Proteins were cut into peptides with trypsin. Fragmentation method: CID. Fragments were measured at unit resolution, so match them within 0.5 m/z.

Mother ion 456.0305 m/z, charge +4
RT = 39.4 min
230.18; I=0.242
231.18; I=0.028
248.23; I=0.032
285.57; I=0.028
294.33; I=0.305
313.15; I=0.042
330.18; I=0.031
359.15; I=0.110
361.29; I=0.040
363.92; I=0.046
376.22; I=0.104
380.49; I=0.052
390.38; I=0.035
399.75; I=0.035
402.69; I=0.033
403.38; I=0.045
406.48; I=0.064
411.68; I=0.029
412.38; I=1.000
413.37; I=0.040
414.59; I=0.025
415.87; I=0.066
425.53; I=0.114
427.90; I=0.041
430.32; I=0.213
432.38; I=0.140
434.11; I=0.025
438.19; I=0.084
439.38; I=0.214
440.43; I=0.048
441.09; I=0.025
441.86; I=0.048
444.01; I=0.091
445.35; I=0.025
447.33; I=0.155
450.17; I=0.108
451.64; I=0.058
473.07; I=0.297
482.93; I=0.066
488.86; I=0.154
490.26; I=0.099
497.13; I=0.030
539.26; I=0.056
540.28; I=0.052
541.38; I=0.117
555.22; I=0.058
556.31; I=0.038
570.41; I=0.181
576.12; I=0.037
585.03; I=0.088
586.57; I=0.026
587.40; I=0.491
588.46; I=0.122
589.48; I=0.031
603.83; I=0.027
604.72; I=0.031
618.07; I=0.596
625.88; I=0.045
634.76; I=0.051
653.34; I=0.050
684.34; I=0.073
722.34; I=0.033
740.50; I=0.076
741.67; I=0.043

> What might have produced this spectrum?
(+229.16)-YFISHK(+229.16)PNK(+229.16)
Estimated probability: 99%

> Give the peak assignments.
294.33,y3^2+
359.15,y1-NH3
376.22,y1
412.38,b6^3+
430.32,b5-H2O^2+
439.38,b5^2+
473.07,y4^2+
490.26,y2
541.38,y5^2+
570.41,y3-NH3
585.03,y6^2+
587.40,y3
588.46,y3 iso1
618.07,b6^2+
653.34,b3
740.50,b4
741.67,b4 iso1

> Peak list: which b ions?
b3, b4, b5 and b6.

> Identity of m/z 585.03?
The peak at m/z 585.03 belongs to y6^2+, i.e. the last 6 residues (SHKPNK), charge 2+.

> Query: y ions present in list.
y1, y2, y3, y4, y5 and y6.

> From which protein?
PiggyBac transposable element-derived protein 5 (PGBD5, Q8N414, Homo sapiens), residues 461 to 469; number of other genes with the same peptide: 1.